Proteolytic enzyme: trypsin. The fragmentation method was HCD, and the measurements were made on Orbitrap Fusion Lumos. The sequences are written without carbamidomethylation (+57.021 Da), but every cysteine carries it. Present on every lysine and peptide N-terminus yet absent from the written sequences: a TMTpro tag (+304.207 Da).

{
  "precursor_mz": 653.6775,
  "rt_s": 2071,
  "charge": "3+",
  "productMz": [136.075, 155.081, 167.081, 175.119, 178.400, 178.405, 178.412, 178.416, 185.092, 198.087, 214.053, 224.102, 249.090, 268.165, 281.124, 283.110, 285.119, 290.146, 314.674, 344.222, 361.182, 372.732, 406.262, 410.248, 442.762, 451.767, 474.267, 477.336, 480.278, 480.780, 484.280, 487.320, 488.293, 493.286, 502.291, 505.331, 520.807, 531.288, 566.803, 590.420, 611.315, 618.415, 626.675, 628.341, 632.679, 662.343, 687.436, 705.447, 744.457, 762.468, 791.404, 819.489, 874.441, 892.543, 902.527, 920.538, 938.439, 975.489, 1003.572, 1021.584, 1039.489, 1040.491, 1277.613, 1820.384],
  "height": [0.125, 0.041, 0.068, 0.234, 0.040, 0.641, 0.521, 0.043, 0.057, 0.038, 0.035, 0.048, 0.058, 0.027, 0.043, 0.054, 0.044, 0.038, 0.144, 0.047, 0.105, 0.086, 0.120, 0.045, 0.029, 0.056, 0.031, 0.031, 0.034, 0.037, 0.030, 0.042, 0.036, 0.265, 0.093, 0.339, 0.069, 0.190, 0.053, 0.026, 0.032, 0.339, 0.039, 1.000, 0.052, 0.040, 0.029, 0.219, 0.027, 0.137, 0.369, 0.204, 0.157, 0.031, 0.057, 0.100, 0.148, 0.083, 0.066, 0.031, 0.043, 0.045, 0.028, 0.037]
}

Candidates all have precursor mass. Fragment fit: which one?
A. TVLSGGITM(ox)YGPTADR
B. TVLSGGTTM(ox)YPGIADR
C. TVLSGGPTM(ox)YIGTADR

B fits best. Matched b and y ion counts: 9 for A, 18 for B and 9 for C.

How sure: almost certain
Ion assignments: imm Y 136.08; internal PG 155.08; y1 175.12; internal TM(ox) 249.09; internal PGI 268.17; y2 290.15; y6^2 314.67; y3 361.18; b1 406.26; y4 474.27; a2 477.34; b2-18 487.32; b2 505.33; y5 531.29; a3 590.42; y6-17 611.32; b3 618.42; y6 628.34; b4-18 687.44; b4 705.45; b5-18 744.46; b5 762.47; y7 791.40; b6 819.49; y8-64 874.44; a7 892.54; b7-18 902.53; b7 920.54; y8 938.44; y9-64 975.49; b8-18 1003.57; b8 1021.58; y9 1039.49; y9 M+1 1040.49; y13-64 1277.61